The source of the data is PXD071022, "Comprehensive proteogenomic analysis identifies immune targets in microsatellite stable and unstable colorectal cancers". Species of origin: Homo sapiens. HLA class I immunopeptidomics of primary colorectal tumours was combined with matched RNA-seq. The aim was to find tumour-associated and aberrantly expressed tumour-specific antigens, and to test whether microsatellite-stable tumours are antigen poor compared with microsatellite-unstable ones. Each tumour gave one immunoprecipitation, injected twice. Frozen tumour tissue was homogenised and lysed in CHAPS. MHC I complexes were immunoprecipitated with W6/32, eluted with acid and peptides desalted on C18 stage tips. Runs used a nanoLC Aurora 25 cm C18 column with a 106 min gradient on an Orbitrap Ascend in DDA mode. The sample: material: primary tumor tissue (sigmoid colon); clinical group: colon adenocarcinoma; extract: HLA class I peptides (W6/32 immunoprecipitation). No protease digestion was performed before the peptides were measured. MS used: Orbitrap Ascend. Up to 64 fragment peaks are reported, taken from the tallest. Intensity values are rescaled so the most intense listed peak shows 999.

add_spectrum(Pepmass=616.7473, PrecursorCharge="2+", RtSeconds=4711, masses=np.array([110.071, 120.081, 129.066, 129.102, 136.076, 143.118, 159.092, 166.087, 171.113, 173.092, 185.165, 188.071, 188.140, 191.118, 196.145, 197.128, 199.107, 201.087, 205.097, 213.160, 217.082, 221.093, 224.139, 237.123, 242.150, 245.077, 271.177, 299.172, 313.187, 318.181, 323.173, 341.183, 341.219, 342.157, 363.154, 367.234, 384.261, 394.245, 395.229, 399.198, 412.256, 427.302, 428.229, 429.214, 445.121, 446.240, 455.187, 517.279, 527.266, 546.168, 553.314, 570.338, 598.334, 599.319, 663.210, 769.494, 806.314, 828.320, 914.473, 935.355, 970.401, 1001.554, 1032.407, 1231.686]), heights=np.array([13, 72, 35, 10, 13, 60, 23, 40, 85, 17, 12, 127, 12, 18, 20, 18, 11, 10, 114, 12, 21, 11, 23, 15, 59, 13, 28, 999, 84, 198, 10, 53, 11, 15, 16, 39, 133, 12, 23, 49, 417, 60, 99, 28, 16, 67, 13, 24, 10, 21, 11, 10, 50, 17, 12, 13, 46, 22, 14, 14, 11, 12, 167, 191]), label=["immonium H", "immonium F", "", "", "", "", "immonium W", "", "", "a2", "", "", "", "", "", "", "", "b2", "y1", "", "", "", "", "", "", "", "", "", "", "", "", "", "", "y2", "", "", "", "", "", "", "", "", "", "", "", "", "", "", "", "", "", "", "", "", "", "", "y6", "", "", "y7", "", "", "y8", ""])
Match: AEPEDDSFHW
ID confidence: 0.90
Modifications: none; Molecular formula: C55H69N13O20; Intensity explained: 13%; Backbone bonds with an ion: 5 of 9; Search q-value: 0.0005; Protein: Transport and Golgi organization protein 1 homolog (MIA3, Q5JRA6); Species: Homo sapiens; Stretches of unproven order: A1-E2, D5-F8